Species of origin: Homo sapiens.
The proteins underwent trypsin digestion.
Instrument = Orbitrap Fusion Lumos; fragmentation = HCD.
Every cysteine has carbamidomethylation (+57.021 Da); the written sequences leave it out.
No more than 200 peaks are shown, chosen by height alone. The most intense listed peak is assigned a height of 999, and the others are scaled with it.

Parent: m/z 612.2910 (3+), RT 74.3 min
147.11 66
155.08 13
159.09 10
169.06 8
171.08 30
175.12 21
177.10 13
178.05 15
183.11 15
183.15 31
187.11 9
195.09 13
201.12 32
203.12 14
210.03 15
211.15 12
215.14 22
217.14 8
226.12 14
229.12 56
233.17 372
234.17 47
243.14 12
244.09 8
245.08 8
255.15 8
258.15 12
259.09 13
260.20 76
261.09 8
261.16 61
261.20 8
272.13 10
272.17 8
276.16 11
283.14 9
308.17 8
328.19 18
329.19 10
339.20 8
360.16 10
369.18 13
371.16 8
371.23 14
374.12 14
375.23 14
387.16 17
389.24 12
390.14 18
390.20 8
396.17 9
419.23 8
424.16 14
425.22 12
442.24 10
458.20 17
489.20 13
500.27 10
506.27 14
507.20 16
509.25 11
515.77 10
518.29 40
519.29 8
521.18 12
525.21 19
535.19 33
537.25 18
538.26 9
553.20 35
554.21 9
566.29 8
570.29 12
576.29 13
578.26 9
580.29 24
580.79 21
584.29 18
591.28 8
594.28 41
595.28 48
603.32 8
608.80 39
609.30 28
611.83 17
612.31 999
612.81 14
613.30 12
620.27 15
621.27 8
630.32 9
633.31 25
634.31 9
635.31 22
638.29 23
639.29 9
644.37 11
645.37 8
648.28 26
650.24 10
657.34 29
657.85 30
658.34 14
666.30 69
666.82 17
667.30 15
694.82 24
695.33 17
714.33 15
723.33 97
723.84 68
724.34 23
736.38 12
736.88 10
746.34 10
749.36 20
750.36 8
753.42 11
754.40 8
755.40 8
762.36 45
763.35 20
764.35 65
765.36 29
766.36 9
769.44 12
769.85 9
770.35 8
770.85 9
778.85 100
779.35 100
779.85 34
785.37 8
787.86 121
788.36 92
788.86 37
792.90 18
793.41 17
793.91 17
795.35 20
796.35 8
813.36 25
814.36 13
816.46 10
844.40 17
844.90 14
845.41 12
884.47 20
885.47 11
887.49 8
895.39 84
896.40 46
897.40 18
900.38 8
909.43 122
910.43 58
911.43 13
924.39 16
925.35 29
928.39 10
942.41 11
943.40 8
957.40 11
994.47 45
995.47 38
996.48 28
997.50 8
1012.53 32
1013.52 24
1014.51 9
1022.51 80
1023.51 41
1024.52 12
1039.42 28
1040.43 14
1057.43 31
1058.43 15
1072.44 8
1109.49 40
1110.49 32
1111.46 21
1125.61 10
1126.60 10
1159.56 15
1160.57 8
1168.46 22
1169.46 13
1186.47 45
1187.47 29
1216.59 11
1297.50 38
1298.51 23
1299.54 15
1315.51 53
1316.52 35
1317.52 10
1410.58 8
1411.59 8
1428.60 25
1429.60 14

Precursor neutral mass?
From (m/z − 1.00728) × 3 we get 1833.851 Da.

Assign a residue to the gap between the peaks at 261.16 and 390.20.
The two peaks differ by 129.04; this matches glutamate (E), residue mass 129.04.

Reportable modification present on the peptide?
No, none to report.

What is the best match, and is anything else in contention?
FIEGGDGHLFEDEEIK
Conf.: firm, 99%

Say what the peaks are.
- 147.11: y1
- 260.20: y2
- 389.24: y3
- 518.29: y4
- 633.31: y5
- 762.36: y6
- 909.43: y7
- 1022.51: y8
- 1159.56: y9
- 580.29: y9++
- 1216.59: y10
- 608.80: y10++
- 694.82: y12++
- 723.33: y13++
- 787.86: y14++
- 844.40: y15++
- 261.16: b2
- 390.20: b3
- 813.36: b8
- 371.23: y3-H2O
- 500.27: y4-H2O
- 714.33: y13-H2O++
- 778.85: y14-H2O++
- 795.35: b8-H2O
- 1428.60: b13-H2O
- 233.17: a2
- 195.09: int(GH)
- 215.14: int(IE-CO)
- 243.14: int(IE)
- 244.09: int(EGG)
- 245.08: int(ED)
- 259.09: int(EE)
- 308.17: int(GHL)
- 374.12: int(EDE)
- 234.17: a2 iso1
- 261.20: y2 iso1
- 519.29: y4 iso1
- 580.79: y9++ iso1
- 609.30: y10++ iso1
- 695.33: y12++ iso1
- 723.84: y13++ iso1
- 724.34: y13++ iso2
- 779.35: y14-H2O++ iso1
- 779.85: y14-H2O++ iso2
- 788.36: y14++ iso1
- 788.86: y14++ iso2
- 796.35: b8-H2O iso1
- 814.36: b8 iso1
- 844.90: y15++ iso1
- 845.41: y15++ iso2
- 910.43: y7 iso1
- 911.43: y7 iso2
- 1023.51: y8 iso1
- 1024.52: y8 iso2
- 1160.57: y9 iso1
- 1429.60: b13-H2O iso1

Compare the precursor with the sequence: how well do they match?
Since the calculated m/z is 612.2880, the error works out to +4.9 ppm.